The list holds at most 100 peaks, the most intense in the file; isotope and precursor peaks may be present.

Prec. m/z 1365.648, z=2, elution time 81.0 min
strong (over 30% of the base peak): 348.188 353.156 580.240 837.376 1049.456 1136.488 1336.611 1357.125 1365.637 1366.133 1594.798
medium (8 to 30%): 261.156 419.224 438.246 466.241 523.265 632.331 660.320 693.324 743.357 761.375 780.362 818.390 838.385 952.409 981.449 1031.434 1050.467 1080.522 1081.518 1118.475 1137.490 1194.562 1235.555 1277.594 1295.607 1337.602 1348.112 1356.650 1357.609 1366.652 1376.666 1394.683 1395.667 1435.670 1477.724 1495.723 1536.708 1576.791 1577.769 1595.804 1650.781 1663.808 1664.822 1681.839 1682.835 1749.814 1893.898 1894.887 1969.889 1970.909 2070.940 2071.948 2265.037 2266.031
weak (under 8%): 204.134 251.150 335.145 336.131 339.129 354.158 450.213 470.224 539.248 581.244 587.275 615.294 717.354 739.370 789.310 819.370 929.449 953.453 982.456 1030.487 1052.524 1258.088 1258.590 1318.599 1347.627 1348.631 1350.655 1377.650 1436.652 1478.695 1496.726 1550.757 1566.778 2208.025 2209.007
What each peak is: no assignments
Best match: unidentified

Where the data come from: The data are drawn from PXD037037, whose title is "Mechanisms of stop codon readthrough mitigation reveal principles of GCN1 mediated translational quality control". Organisms in this study: Caenorhabditis elegans and Homo sapiens. Digestion: trypsin. MS2 spectra: HCD, acquired on Q Exactive HF.